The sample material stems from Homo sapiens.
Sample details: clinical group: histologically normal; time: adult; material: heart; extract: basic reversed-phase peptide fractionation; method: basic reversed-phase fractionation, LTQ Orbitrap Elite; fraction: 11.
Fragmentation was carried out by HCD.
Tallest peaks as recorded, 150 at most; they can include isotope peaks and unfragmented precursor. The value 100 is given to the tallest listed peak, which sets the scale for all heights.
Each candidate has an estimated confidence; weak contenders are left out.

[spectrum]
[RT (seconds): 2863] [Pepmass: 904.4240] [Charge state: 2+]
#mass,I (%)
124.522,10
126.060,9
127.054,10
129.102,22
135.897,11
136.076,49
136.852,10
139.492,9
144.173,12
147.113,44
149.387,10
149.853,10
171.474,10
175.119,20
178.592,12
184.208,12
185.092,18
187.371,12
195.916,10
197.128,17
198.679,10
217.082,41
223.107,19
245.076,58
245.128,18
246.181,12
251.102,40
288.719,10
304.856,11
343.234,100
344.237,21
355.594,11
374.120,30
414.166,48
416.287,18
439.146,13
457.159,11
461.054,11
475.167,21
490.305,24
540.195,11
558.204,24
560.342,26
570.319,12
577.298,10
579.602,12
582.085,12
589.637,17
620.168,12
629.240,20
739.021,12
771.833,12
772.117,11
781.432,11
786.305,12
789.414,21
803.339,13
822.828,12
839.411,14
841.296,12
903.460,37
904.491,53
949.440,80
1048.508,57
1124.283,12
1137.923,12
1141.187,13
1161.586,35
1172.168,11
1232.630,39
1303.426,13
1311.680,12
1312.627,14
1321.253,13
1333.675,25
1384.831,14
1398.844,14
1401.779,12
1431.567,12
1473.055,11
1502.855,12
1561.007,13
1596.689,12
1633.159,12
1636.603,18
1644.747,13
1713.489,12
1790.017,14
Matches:
1. DEETTALVC[+57.0215]DNGSGLVK [high, 99%]
Modified residues: carbamidomethylation on C9; Calculated monoisotopic mass: 1806.8306 Da; Precursor mass error: +1.6 ppm; Bonds covered: 12 of 16; Species: Homo sapiens
Interpreted peaks:
  147.113 y1
  246.181 y2
  416.287 y4
  560.342 y6
  789.414 y8
  949.440 y9
  1048.508 y10
  1161.586 y11
  1232.630 y12
  1333.675 y13
  245.076 b2
  374.120 b3
  475.167 b4
  129.102 y1-H2O
  457.159 b4-H2O
  558.204 b5-H2O
  629.240 b6-H2O
  1431.567 b14-H2O
  217.082 a2